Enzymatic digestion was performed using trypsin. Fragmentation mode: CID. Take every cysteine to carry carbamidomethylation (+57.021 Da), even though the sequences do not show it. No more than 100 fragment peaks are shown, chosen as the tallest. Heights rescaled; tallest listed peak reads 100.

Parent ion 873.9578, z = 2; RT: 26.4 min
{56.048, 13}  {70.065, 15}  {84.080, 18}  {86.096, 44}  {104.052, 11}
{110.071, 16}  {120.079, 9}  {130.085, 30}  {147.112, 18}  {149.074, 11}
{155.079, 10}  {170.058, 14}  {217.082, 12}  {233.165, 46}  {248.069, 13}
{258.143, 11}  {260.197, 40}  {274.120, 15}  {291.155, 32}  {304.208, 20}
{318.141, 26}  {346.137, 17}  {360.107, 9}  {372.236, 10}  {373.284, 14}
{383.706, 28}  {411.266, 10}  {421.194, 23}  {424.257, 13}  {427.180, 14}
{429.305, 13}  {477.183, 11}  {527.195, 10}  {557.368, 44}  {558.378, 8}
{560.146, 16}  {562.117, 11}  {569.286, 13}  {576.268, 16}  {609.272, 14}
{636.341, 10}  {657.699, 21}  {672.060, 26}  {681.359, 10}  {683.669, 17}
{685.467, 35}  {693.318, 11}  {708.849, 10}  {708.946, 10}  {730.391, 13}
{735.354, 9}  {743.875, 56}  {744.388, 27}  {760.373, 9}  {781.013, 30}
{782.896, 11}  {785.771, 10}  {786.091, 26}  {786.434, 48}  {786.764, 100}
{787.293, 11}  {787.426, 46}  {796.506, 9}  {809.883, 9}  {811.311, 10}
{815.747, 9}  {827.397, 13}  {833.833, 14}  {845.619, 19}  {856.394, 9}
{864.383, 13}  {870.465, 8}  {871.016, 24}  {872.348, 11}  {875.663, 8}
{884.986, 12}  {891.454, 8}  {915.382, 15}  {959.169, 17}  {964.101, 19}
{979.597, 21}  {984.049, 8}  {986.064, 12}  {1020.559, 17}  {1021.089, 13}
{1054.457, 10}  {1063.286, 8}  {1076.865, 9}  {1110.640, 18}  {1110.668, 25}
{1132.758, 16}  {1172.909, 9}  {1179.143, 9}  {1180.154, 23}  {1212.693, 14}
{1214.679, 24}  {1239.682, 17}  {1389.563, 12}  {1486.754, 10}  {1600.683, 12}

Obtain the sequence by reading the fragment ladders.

The precursor at m/z 873.9578, charge 2+, has a neutral mass of 1745.901 Da.

y ladder from the C-terminus, baseline water + proton = 19.018:
y1 147.112: +128.094 = K
y2 260.197: +113.085 = L/I
y3 373.284: +113.087 = L/I
y5 557.368: +184.084 = a gap that may be P + S (this step gives no order)
y6 685.467: +128.099 = K
y8 979.597: +294.130 = a mass that would fit F + F
y9 1110.640: +131.043 = M
y10 1239.682: +129.042 = E
y12 1486.754: +247.072 = a gap that may be C(+57.02) + S (this step gives no order)
Whole peptide (MH+) minus the last y ion: 260.15 = a gap that may be F + L/I (this step gives no order)

b-ion series, N-terminus onward, starting at 1.007 (a proton):
b? 421.194: +420.187 = an unread stretch
b? 915.382: +494.188 = an unread stretch

The complement of y 1486.754 lies 160.03 from b 421.194: C(+57.02)
The complement of y 1239.682 lies 87.04 from b 421.194: S
The complement of y 979.597 lies 147.06 from b 915.382: F
The complement of y 685.467 lies 147.07 from b 915.382: F

The steps fix [260.15 Da]CSEMFFK[184.084 Da]LLK, where a mass stands for residues that they leave open. Each L may be isoleucine.

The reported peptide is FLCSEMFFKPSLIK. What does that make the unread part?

FL weighs 260.152, for the gap of 260.15.
PS weighs 184.085, for the gap of 184.084.
Total: 1745.888 Da calculated, 1745.901 Da from the precursor.

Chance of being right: 99%
Ion assignments:
147.11 → y1
260.20 → y2
373.28 → y3
557.37 → y5
685.47 → y6
979.60 → y8
1110.64 → y9
1239.68 → y10
1486.75 → y12
743.88 → y12²⁺
421.19 → b3
915.38 → b7
130.09 → y1-NH3
735.35 → b12-H2O²⁺
233.17 → a2
70.07 → imm(P)
84.08 → imm(K-NH3)
86.10 → imm(L/I)
104.05 → imm(M)
120.08 → imm(F)